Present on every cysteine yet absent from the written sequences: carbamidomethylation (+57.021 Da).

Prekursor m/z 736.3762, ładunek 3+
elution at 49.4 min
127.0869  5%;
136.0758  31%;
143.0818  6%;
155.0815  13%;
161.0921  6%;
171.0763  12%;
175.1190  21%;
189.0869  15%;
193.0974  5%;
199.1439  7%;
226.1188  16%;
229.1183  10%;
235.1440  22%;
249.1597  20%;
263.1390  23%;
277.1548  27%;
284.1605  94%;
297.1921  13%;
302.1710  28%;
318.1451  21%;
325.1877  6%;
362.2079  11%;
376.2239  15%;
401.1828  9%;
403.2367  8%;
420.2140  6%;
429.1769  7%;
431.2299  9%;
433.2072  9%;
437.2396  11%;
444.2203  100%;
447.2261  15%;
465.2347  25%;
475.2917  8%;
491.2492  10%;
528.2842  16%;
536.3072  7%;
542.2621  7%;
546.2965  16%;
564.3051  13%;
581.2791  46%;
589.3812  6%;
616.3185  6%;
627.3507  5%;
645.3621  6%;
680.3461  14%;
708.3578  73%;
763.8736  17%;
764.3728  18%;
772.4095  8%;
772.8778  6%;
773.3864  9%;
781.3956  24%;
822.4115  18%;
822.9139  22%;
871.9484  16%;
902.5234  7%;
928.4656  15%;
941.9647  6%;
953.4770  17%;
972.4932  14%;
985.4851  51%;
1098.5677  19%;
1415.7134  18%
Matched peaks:
444.2203 → y4+
284.1605 → b3-H2O+
708.3578 → y13++
985.4851 → y9+
581.2791 → y5+
136.0758 → imm(Y)
302.1710 → b3+
277.1548 → internal IY
465.2347 → b4+
781.3956 → y7+
263.1390 → internal YV
822.9139 → y15++ isotope
235.1440 → internal YV-CO
175.1190 → y1+
318.1451 → internal PGY
249.1597 → internal IY-CO
1098.5677 → y10+
764.3728 → y7-NH3+
1415.7134 → y13+
822.4115 → y15++
763.8736 → y14-H2O++
953.4770 → y17++
546.2965 → b5-H2O+
871.9484 → y16++
376.2239 → internal IYV
447.2261 → b4-H2O+
928.4656 → y8+
189.0869 → b2+
680.3461 → y6+
564.3051 → b5+
155.0815 → internal PG
171.0763 → b2-H2O+
437.2396 → a4+
362.2079 → internal YVV
491.2492 → internal YVVE
229.1183 → internal VE
773.3864 → y14++ isotope
431.2299 → internal PGYL
475.2917 → internal IYVV
536.3072 → a5+
199.1439 → internal VV
645.3621 → b6-H2O+
161.0921 → a2+
772.8778 → y14++
127.0869 → internal PG-CO
Rank 1: STIYVVEPGYLGFTVHPGDR
Match confidence: 0.99
PTMs: none; Calculated mass: 2206.1059 Da; Precursor mass error: +0.4 ppm; Explained intensity: 86%; Bonds covered: 14 of 19; Stretches of unproven order: S1-T2, P8-Y10, P17-D19

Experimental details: Sample organism: Homo sapiens. Fragmentation by HCD.